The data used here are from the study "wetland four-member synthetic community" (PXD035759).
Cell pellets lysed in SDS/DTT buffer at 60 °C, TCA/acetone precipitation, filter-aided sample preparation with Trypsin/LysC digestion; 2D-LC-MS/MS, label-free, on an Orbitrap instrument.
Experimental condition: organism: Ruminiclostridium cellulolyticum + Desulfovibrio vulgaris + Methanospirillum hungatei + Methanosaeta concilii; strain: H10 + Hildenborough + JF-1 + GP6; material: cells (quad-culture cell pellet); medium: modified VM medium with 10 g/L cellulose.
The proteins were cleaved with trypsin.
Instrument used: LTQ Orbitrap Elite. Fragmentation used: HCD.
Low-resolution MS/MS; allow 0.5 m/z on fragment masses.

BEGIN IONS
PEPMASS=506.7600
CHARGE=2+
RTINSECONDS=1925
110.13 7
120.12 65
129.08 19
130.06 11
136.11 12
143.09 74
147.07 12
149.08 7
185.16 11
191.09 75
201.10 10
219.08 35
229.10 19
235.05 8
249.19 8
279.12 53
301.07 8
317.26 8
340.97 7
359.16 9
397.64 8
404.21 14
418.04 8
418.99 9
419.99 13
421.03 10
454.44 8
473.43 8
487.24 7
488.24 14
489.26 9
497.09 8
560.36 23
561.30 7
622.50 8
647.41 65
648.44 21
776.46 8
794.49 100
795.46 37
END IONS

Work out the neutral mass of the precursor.
1011.505 Da. Working: subtract the proton mass 1.00728 from the m/z, then multiply by 2.

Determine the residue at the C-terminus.
Lysine, i.e. K.

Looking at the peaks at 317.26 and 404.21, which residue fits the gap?
The residue mass of serine (S) is 87.03, which matches the gap of 86.95.

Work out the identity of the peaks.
{"794.49": "y8", "191.09": "a2", "647.41": "y7", "120.12": "F immonium", "795.46": "y8 isotope", "219.08": "b2", "560.36": "y6", "648.44": "y7 isotope", "129.08": "y1-18", "404.21": "y4", "147.07": "y1", "201.10": "b2-18", "454.44": "y9-18(2+)", "776.46": "y8-18", "317.26": "y3", "397.64": "y8(2+)", "561.30": "y6 isotope"}

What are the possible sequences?
SMFSGVSGLK [very high]

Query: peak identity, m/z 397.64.
The identity of the m/z 397.64 peak is y8(2+): the last 8 residues (FSGVSGLK), charge 2+.